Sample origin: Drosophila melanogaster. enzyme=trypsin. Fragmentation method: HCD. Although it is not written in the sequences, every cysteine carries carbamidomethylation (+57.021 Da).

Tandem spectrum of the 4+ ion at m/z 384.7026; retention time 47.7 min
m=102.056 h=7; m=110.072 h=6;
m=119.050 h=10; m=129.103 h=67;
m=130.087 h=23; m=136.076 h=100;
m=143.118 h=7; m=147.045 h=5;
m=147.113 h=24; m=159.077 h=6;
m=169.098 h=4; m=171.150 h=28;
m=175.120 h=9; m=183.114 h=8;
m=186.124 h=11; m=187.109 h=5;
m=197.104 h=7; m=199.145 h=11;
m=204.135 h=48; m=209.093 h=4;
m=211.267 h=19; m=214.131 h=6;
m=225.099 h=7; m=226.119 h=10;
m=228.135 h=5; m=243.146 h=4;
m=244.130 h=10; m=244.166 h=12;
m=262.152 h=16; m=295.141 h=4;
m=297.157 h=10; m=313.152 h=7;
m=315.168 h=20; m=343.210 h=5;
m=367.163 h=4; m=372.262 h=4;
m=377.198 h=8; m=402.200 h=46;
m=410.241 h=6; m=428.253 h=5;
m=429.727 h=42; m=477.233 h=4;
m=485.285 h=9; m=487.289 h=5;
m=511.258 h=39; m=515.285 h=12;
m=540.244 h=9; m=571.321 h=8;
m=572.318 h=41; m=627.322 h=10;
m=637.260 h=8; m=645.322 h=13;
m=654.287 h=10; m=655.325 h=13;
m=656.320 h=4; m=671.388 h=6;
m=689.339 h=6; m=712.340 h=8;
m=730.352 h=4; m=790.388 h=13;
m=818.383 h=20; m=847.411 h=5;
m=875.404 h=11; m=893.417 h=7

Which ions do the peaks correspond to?
y_1 +K = 147.113, y_2 +G = 204.135, y_5 +GSE = 477.233, y_7 +PA = 645.322, y_9++ +GR = 429.727, y_10++ +Y = 511.258, b_2 +DK = 244.130, b_4 +SA = 402.200, b_5 +L = 515.285, y_1-H2O = 129.103, y_1-NH3 = 130.087, y_2-H2O = 186.124, y_2-NH3 = 187.109, y_3-H2O = 315.168, b_2-H2O = 226.119, b_3-H2O = 313.152, a_5 = 487.289, int(SA) = 159.077, int(PA) = 169.098, int(GR) = 214.131, immonium E = 102.056, immonium Y = 136.076

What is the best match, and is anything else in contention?
DKSALYGRPAGSEGK (near certain)

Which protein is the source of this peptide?
NADH dehydrogenase [ubiquinone] 1 beta subcomplex subunit 1 (ND-MNLL, Q9W3N7), residues 38 to 52.